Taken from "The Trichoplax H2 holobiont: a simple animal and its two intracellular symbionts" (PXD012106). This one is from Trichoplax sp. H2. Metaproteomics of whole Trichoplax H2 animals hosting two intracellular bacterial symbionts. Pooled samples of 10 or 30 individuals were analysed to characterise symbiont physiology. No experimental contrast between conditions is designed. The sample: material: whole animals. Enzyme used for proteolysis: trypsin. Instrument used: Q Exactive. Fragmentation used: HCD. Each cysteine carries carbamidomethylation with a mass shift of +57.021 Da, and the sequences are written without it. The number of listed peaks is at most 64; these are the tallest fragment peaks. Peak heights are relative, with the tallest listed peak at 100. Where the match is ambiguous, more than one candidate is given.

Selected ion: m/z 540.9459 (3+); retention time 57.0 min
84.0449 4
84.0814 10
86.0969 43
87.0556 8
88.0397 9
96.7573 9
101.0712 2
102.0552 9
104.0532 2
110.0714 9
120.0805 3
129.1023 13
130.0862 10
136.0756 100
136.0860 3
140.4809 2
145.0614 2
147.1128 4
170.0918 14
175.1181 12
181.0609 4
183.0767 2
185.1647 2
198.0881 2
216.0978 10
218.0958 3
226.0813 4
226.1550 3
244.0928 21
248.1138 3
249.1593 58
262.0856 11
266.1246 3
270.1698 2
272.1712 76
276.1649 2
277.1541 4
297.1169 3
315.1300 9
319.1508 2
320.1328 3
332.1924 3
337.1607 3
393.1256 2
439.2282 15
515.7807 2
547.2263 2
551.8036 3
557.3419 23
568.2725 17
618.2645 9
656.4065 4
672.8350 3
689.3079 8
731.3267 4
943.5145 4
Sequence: YINEASGTEVPKGQK
Confidence: 99%
Close rivals: nothing close
Modifications: none; Elemental formula: C70H113N19O25; Precursor error: +0.2 ppm; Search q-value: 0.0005; Neutral mass: 1619.816 Da; Order taken from the database: Y1-I2, N3-A5, G7-E9, P11-K12, G13-Q14
Peak identities:
84.0449 4 Imm-E-H2O
84.0814 10 Imm-K-NH3
86.0969 43 Imm-L/I
87.0556 8 Imm-N
88.0397 9 ?
96.7573 9 ?
101.0712 2 Imm-Q
102.0552 9 Imm-E
104.0532 2 ?
110.0714 9 ?
120.0805 3 ?
129.1023 13 y(1)-H2O
130.0862 10 y(1)-NH3
136.0756 100 Imm-Y
136.0860 3 ?
140.4809 2 ?
145.0614 2 internal-SG
147.1128 4 y(1)
170.0918 14 ?
175.1181 12 ?
181.0609 4 ?
183.0767 2 ?
185.1647 2 ?
198.0881 2 internal-ASG-H2O
216.0978 10 internal-ASG
218.0958 3 ?
226.0813 4 internal-NE-H2O
226.1550 3 internal-PK
244.0928 21 internal-NE
248.1138 3 ?
249.1593 58 a(2)
262.0856 11 ?
266.1246 3 ?
270.1698 2 ?
272.1712 76 ?
276.1649 2 ?
277.1541 4 b(2)
297.1169 3 internal-NEA-H2O
315.1300 9 internal-NEA
319.1508 2 ?
320.1328 3 ?
332.1924 3 y(3)
337.1607 3 ?
393.1256 2 ?
439.2282 15 ?
515.7807 2 y(10)^2
547.2263 2 ?
551.8036 3 ?
557.3419 23 y(5)
568.2725 17 ?
618.2645 9 ?
656.4065 4 y(6)
672.8350 3 y(13)^2
689.3079 8 ?
731.3267 4 ?
943.5145 4 y(9)